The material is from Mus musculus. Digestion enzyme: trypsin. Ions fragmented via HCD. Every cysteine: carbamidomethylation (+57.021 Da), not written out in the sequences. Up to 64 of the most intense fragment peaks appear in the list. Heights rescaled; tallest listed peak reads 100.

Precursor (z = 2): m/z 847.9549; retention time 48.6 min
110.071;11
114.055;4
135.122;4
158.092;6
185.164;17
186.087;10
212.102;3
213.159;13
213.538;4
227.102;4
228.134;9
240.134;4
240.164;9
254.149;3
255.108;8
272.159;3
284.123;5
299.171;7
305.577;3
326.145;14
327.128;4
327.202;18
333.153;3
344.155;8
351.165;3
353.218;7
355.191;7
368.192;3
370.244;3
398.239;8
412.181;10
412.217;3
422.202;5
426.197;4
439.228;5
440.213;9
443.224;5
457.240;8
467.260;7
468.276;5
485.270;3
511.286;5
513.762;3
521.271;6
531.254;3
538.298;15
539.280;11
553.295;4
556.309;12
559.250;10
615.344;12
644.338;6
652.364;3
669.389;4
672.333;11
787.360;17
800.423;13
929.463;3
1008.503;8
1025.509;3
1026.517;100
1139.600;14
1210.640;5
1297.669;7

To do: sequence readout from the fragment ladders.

The neutral mass of the precursor (m/z 847.9549, 2+) is 1693.895 Da.

Beginning at water plus a proton (19.018), read the y ions from the C-terminus:
y(n) 240.164: +221.146 = a stretch of undetermined residues
y(n) 355.191: +115.027 = D
y(n) 468.276: +113.085 = L/I
y(n) 615.344: +147.068 = F
y(n) 800.423: +185.079 = tentatively A + N, or G + Q, order unknown
y(n) 929.463: +129.040 = E
y(n) 1026.517: +97.054 = P
y(n) 1139.600: +113.083 = L/I
y(n) 1210.640: +71.040 = A
y(n) 1297.669: +87.029 = S
End of the y ladder to MH+: 397.23 = a stretch of undetermined residues

Beginning at a proton (1.007), read the b ions from the N-terminus:
b2 213.159: +212.152 = tentatively L/I + V, order unknown
b3 327.202: +114.043 = N
b4 398.239: +71.037 = A
b5 485.270: +87.031 = S
b6 556.309: +71.039 = A
b7 669.389: +113.080 = L/I

The steps fix (212.152 Da)NASALPE(185.079 Da)FLD(221.146 Da), where a mass stands for residues that they leave open. Leu and Ile weigh the same, so both are written L.

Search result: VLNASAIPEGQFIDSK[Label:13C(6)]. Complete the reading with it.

212.152 = VL (calculated 212.152)
185.079 = GQ (calculated 185.080)
221.146 = SK[Label:13C(6)] (calculated 221.147)
Whole peptide: calculated 1693.898 Da, measured 1693.895.

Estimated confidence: very strong, 99%
Fragment annotation: 240.164 (y2) | 355.191 (y3) | 468.276 (y4) | 615.344 (y5) | 800.423 (y7) | 929.463 (y8) | 1026.517 (y9) | 513.762 (y9++) | 1139.600 (y10) | 1210.640 (y11) | 1297.669 (y12) | 213.159 (b2) | 327.202 (b3) | 398.239 (b4) | 485.270 (b5) | 556.309 (b6) | 669.389 (b7) | 135.122 (y1-H2O) | 1008.503 (y9-H2O) | 467.260 (b5-H2O) | 538.298 (b6-H2O) | 539.280 (b6-NH3) | 652.364 (b7-NH3) | 185.164 (a2) | 370.244 (a4) | 158.092 (internal NA-CO) | 186.087 (internal NA) | 227.102 (internal PE) | 228.134 (internal LN) | 254.149 (internal SAI-H2O) | 272.159 (internal SAI) | 284.123 (internal PEG) | 299.171 (internal LNA) | 333.153 (internal GQF) | 344.155 (internal NASA) | 412.181 (internal PEGQ) | 559.250 (internal PEGQF) | 672.333 (internal PEGQFI)